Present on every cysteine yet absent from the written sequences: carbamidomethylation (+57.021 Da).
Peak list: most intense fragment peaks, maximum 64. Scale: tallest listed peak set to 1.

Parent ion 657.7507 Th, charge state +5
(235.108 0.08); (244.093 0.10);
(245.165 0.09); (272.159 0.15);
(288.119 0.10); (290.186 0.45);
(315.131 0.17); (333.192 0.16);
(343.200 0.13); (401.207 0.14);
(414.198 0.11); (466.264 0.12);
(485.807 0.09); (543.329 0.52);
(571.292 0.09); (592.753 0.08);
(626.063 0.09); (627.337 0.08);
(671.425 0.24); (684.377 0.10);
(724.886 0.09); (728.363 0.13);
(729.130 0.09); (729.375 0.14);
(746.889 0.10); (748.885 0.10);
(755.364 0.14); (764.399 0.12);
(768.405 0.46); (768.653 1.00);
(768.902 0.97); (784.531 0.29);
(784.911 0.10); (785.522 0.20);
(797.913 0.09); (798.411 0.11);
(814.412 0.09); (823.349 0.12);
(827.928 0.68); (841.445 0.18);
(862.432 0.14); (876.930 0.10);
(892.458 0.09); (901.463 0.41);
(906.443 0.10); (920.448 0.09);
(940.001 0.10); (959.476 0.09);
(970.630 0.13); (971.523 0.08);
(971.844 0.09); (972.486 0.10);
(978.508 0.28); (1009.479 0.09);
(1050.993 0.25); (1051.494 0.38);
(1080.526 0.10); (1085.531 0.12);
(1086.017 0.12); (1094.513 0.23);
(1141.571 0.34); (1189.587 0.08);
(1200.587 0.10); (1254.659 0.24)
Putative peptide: TISALAIAALAEAATPYGIESFDSVLKPLWK, carrying a calcium ion in place of two protons (+37.947 Da) at an undetermined site 40%; or something else 60%
Peak identities:
333.19,y2
485.81,y8 2+
543.33,y4
671.43,y5
684.38,y18 3+
724.89,y12 2+
940.00,y16 2+
971.52,y27 3+

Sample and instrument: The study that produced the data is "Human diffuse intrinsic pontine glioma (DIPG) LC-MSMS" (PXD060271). The sample under study is from Homo sapiens. Sample details: material: cells; extract: anti-Flag immunoprecipitation. For digestion, trypsin was used. For these measurements the instrument was Q Exactive HF and fragmentation was done by HCD.